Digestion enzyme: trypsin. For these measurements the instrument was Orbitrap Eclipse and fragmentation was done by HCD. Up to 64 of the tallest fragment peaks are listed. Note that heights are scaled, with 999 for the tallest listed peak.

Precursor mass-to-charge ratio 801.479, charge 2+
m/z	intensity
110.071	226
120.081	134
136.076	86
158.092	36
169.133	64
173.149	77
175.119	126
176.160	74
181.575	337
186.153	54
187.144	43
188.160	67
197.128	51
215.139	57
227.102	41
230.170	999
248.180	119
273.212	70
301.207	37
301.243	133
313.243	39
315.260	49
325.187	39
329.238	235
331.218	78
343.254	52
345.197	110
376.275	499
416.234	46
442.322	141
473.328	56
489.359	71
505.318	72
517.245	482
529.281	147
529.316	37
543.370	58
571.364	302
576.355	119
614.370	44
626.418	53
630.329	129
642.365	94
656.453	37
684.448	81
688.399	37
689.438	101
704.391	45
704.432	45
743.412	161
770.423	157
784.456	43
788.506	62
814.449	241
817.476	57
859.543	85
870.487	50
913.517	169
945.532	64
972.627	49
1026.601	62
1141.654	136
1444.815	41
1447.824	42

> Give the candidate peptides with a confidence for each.
[+229.1629]-DGDILAVIAEK[+229.1629] - very high, 99%

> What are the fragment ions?
tag ion 230.170
b1 345.197
y1 376.275
y2 505.318
b3 517.245
y3 576.355
b4 630.329
y4 689.438
b5 743.412
y5 788.506
b6 814.449
y6 859.543
b7 913.517
y7 972.627
b8 1026.601

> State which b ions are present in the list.
b1, b3, b4, b5, b6, b7 and b8.

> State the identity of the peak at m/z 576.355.
The ion observed at m/z 576.355 is y3. It represents the last 3 residues (AEK), charge 1+.